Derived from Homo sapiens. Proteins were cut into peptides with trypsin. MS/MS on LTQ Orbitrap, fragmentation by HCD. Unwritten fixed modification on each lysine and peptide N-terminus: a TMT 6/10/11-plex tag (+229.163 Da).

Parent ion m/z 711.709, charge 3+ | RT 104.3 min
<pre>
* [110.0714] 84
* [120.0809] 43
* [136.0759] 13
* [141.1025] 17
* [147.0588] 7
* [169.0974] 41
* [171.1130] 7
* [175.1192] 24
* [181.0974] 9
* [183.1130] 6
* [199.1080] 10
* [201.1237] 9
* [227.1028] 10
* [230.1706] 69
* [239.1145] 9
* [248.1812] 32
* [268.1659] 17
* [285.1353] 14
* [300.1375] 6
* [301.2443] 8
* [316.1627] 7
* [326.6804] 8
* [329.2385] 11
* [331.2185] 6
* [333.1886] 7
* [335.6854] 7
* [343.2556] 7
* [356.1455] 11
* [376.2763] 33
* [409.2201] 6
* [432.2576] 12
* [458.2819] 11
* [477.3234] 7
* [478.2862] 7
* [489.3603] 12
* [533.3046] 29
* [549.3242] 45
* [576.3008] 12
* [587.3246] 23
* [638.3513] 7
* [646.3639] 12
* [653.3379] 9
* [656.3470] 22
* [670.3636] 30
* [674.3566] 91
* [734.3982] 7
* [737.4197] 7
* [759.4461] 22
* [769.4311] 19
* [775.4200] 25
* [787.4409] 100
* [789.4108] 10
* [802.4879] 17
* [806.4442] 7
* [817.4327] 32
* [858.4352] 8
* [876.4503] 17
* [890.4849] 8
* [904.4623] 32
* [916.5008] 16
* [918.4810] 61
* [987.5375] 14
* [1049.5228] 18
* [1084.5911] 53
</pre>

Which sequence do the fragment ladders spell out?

The precursor has m/z 711.709 and charge 3+, which gives a neutral mass of 2132.105 Da.

y series, C-terminal residue first, counted from water plus a proton (19.018):
y1 175.1192: +156.1014 = R
y3 333.1886: +158.0694 = maybe A + S, or G + T; order not shown
y4 432.2576: +99.0690 = V
y5 533.3046: +101.0470 = T
y6 670.3636: +137.0590 = H
y7 817.4327: +147.0691 = F
y8 916.5008: +99.0681 = V
y9 987.5375: +71.0367 = A
y10 1084.5911: +97.0536 = P
Delta (MH+ - last y): 1048.52 = unidentified residues

b ladder from the N-terminus, baseline proton = 1.007:
b1 329.2385: +328.2312 = V with the terminal +229.16
b2 458.2819: +129.0434 = E
b3 587.3246: +129.0427 = E
b4 674.3566: +87.0320 = S
b5 787.4409: +113.0843 = L/I
b6 918.4810: +131.0401 = M
b7 1049.5228: +131.0418 = M

Sequence with mass gaps: VEESLMMPAVFHTV[158.0694 Da]R. I and L are not distinguished.

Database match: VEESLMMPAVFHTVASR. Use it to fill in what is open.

Gap 158.0694 -> AS (158.069)
Calculated mass 2132.096 Da; observed 2132.105 Da.

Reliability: confident
Annotation:
787.4409  b(5)
674.3566  b(4)
110.0714  imm. H
230.1706  intact tag
918.4810  b(6)
1084.5911  y(10)
120.0809  imm. F
169.0974  internal PA
817.4327  y(7)
670.3636  y(6)
533.3046  y(5)
175.1192  y(1)
587.3246  b(3)
759.4461  a(5)
656.3470  b(4)-H2O
769.4311  b(5)-H2O
1049.5228  b(7)
141.1025  internal PA-CO
268.1659  internal PAV
916.5008  y(8)
987.5375  y(9)
285.1353  internal FH
432.2576  y(4)
646.3639  a(4)
458.2819  b(2)
329.2385  b(1)
239.1145  internal HT
653.3379  y(6)-NH3
201.1237  internal SL
890.4849  a(6)
326.6804  y(6)-H2O++
301.2443  a(1)
335.6854  y(6)++
316.1627  y(3)-NH3
171.1130  internal AV
333.1886  y(3)
183.1130  internal SL-H2O
300.1375  internal MPA
409.2201  y(7)++